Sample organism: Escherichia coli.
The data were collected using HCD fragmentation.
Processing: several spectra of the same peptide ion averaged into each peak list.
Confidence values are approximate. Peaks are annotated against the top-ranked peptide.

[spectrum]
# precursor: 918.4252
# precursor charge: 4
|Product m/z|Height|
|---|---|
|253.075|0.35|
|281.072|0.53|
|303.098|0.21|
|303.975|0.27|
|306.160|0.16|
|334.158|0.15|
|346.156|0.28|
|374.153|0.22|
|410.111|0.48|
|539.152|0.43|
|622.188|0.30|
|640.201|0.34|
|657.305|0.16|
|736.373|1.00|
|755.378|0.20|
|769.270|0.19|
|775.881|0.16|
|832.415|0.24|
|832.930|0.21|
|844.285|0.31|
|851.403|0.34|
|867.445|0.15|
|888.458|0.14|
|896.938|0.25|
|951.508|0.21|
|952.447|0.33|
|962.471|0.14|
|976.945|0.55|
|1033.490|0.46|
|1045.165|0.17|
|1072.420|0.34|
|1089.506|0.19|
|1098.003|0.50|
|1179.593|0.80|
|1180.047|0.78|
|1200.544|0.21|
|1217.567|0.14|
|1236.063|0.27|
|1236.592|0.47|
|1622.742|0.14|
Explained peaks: 253.075 -> a2 | 281.072 -> b2 | 410.111 -> b3 | 539.152 -> b4 | 622.188 -> b5-H2O | 640.201 -> b5 | 657.305 -> b11++ | 736.373 -> y7 | 769.270 -> b6-H2O | 775.881 -> y14++ | 832.415 -> y15++ | 832.930 -> y15++ iso1 | 844.285 -> b7 | 851.403 -> y8 | 888.458 -> y16-NH3++ | 896.938 -> y16++ | 952.447 -> y9 | 976.945 -> y17++ | 1033.490 -> y18++ | 1072.420 -> b9 | 1089.506 -> y19-NH3++ | 1098.003 -> y19++ | 1179.593 -> y20++ | 1200.544 -> b10 | 1236.063 -> y21++ | 1622.742 -> y28-NH3++
Suggested sequence: C[Pyro-carbamidomethyl]HEETFGLDKLYELC[Carbamidomethyl]EIAREELTN[Deamidated]GGYNIGR, very high, 99%
Modified residues: cyclised carbamidomethylation on C1, carbamidomethylation on C15 and deamidation on N24 | Calculated monoisotopic mass: 3669.6716 Da | Explained intensity: 72% | Bonds covered: 17 of 30 | Residues the ladder does not order: C1-H2, F6-G7, L8-D9, A18-L22, G25-R31